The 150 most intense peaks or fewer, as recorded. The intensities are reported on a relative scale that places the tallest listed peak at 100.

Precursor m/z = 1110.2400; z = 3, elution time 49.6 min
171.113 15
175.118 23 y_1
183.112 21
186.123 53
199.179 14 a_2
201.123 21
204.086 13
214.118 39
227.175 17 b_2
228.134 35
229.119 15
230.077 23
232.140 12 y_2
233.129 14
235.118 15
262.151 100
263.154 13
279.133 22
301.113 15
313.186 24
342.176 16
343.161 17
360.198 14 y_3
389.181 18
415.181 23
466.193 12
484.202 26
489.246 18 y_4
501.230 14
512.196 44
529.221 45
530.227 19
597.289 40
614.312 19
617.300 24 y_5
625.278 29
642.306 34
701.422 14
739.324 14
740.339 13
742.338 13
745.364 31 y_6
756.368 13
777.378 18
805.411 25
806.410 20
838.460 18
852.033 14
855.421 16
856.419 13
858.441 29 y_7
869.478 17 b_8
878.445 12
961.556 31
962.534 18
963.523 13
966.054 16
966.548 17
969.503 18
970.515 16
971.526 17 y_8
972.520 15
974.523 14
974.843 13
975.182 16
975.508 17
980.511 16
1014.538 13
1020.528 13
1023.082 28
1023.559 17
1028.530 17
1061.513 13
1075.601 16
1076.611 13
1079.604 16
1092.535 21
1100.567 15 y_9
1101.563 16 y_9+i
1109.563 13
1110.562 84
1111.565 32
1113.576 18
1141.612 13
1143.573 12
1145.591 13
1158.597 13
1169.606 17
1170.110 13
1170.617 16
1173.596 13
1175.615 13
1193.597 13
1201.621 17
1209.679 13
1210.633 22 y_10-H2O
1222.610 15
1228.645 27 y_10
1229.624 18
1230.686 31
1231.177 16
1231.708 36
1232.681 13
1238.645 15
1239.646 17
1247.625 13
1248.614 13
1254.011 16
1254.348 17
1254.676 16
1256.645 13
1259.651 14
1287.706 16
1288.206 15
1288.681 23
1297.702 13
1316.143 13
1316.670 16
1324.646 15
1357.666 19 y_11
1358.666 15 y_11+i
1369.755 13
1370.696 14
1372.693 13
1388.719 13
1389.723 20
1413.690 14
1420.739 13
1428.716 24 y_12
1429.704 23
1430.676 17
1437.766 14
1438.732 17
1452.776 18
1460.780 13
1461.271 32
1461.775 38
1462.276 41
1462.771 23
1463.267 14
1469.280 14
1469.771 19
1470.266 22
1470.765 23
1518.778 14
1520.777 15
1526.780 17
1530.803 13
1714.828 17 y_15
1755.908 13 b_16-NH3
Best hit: LIIAQMQALQVLYEGTQAEQELLQQEQGR 99%
Formula: C144H238N40O48S
Theoretical neutral mass: 3327.7133 Da
Share of listed intensity explained: 13%
Precursor neutral mass: 3327.698 Da
Residues the ladder does not order: I3-A8, L9-E14, G15-Q17

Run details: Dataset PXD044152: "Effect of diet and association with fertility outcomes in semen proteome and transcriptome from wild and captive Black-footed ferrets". Sample organism: Mustela nigripes. Sample conditions: material: semen (pooled by diet group); method: C18 nanoLC 60 min, Orbitrap Exploris 480, data-dependent acquisition. Digestion of the proteins employed trypsin.